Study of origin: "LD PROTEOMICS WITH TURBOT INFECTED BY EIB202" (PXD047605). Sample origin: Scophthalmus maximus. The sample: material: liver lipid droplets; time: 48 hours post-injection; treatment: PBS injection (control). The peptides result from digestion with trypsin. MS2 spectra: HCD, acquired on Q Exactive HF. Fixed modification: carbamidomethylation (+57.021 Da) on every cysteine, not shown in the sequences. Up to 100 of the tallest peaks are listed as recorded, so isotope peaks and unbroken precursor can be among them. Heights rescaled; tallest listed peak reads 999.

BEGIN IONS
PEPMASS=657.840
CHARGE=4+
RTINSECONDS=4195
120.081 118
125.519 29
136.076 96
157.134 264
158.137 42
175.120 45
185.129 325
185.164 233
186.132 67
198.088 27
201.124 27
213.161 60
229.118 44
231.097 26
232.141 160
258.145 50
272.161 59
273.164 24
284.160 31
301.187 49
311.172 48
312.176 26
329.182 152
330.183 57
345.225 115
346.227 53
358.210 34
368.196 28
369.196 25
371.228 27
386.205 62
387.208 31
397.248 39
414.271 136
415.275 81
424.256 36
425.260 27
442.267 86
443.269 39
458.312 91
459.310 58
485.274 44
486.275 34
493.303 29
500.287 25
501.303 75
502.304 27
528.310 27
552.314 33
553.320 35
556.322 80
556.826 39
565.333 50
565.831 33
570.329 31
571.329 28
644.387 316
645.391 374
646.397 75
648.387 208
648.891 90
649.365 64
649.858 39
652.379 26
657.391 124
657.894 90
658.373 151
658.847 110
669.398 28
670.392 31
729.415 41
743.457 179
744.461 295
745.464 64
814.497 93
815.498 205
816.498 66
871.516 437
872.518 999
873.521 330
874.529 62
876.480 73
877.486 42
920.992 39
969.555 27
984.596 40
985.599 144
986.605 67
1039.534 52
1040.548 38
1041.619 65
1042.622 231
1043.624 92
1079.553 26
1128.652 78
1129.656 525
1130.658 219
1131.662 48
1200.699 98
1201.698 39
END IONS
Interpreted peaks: {"501.30": "y4", "729.42": "y6 +LD", "876.48": "y7 +F", "1039.53": "y8 +Y", "1079.55": "y19^2", "213.16": "b2 +LV", "185.16": "a2", "120.08": "immonium F", "136.08": "immonium Y", "502.30": "y4 isotope", "877.49": "y7 isotope"}
Assignment: LVEEGFNPAHIGDPLYFLDPEKK
Confidence in the match: 0.90
Formula: C123H182N28O36
Calculated monoisotopic mass: 2627.3272 Da
Matched intensity: 8%
Measured neutral mass: 2627.331 Da
Order taken from the database: L1-V2, G5-L15, L18-D19, P20-K23
Apparently also in the isolation window: LASGLGAVWILGR [z=2] - y1 175.12, b2 185.13, y2 232.14, b3 272.16, b4 329.18, y3 345.23, b5 442.27, y4 458.31, b7 570.33, y5 644.39, b8 669.40, y6 743.46, y7 814.50, y8 871.52, y9 984.60, y10 1041.62, y11 1128.65